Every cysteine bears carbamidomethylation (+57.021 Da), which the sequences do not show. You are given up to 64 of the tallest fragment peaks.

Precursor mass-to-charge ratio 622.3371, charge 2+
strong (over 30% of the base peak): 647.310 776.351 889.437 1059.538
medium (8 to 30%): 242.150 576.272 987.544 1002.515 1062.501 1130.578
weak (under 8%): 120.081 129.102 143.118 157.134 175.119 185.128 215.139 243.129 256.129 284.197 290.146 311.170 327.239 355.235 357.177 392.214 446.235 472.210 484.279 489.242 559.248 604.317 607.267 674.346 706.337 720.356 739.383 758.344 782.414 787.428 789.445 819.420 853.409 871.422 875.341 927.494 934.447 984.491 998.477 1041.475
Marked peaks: 175.119 -> y1, 489.242 -> y5, 576.272 -> y6, 647.310 -> y7, 776.351 -> y8, 889.437 -> y9, 1002.515 -> y10, 1059.538 -> y11, 1130.578 -> y12, 185.128 -> b2, 242.150 -> b3, 355.235 -> b4, 472.210 -> y5-NH3, 559.248 -> y6-NH3, 758.344 -> y8-H2O, 871.422 -> y9-H2O, 157.134 -> a2, 327.239 -> a4, 284.197 -> GIL internal
Putative peptide: IAGILEASGGAER
How sure: high
Modifications: none
Formula: C52H90N16O19
Precursor error: +2.3 ppm
Matched intensity: 73%
Backbone bonds with an ion: 9 of 12
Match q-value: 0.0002
Measured neutral mass: 1242.660 Da

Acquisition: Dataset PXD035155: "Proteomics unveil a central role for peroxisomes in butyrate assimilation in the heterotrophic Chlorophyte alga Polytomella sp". The sample originates from Polytomella sp. SAG 198.80. Experimental condition: strain: SAG 198.80; material: cells; medium: HBP medium with butyrate (1 gC/L); time: exponential growth phase. The peptides result from digestion with trypsin. The instrument was Q Exactive HF.